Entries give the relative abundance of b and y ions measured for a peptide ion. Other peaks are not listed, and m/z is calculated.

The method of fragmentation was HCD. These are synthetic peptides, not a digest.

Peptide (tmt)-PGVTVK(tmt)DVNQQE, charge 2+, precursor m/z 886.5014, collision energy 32
276.119	5	y2
384.244	14	b2
404.178	3	y3
483.313	29	b3
520.847	18	b6++
578.361	100	b7++
584.361	14	b4
627.895	19	b8++
683.429	13	b5
684.916	42	b9++
748.945	48	b10++
812.975	50	b11++
1089.574	12	y7
1155.714	8	b7
1188.642	6	y8
1289.690	11	y9

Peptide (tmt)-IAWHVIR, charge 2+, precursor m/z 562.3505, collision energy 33
175.119	90	y1
288.203	9	y2
343.254	34	b1
369.218	100	b4++
387.271	6	y3
414.291	26	b2
418.753	57	b5++
475.295	13	b6++
524.330	13	y4
600.371	24	b3
710.410	15	y5
737.430	40	b4
781.447	47	y6
836.498	31	b5
949.582	19	b6

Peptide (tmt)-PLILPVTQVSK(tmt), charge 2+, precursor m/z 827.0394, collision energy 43
327.223	5	b1
376.276	20	y1
440.307	100	b2
463.308	27	y2
553.391	59	b3
562.376	10	y3
666.475	21	b4
690.435	5	y4
763.528	1	b5
791.482	8	y5
862.596	2	b6
890.551	1	y6
987.604	14	y7
1100.688	3	y8

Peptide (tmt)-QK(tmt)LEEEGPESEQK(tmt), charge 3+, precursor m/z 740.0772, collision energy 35
358.247	26	b2++
376.276	48	y1
414.789	20	b3++
473.756	26	y6++
479.310	67	b4++
502.267	9	y7++
504.334	52	y2
543.832	69	b5++
566.788	2	y8++
608.353	100	b6++
633.377	36	y3
636.864	81	b7++
685.390	13	b8++
715.487	8	b2
720.409	76	y4
749.911	66	b9++
793.427	26	b10++
828.571	6	b3
849.452	30	y5
857.949	30	b11++
921.978	23	b12++
931.001	35	y12++
946.504	46	y6
957.613	15	b4
1003.526	66	y7
1086.656	20	b5
1132.568	26	y8
1215.698	26	b6
1261.611	20	y9
1272.720	25	b7
1390.654	9	y10
1503.738	7	y11

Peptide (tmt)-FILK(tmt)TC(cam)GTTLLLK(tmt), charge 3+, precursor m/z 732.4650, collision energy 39
376.276	100	y1
377.239	43	b1
480.836	26	b4++
489.360	60	y2
490.323	33	b2
531.360	18	b5++
602.444	46	y3
603.407	25	b3
611.375	13	b6++
639.886	13	b7++
690.410	25	b8++
715.528	24	y4
740.934	57	b9++
796.994	21	y10++
797.476	73	b10++
816.576	16	y5
853.536	31	y11++
854.018	52	b11++
910.078	26	y12++
910.560	27	b12++
960.665	4	b4
974.645	14	y7
1134.675	8	y8
1235.723	12	y9

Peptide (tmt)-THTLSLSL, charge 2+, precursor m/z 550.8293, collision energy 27
110.071	1	H immonium
132.102	5	y1
219.134	42	y2
331.218	1	b1
332.218	6	y3
341.708	31	b4++
385.224	100	b5++
385.724	35	y7++
419.250	8	y4
441.766	39	b6++
468.277	9	b2
485.282	72	b7++
569.324	12	b3
682.409	28	b4
769.441	22	b5
770.441	8	y7
882.525	16	b6
969.557	2	b7

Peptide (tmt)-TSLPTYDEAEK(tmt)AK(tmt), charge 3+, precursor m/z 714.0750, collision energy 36
331.218	49	b1
376.276	46	y1
402.789	49	y3++
418.250	95	b2
447.313	41	y2
467.310	18	y4++
502.829	49	y5++
531.334	100	b3
567.350	93	y6++
624.864	10	y7++
628.387	3	b4
706.395	11	y8++
729.434	13	b5
756.919	8	y9++
804.571	9	y3
805.445	76	y10++
847.456	10	b11++
861.988	9	y11++
882.975	7	b12++
892.498	7	b6
905.504	11	y12++
933.613	6	y4
1004.650	5	y5
1007.525	18	b7
1133.693	3	y6
1136.567	4	b8
1207.604	1	b9
1248.720	2	y7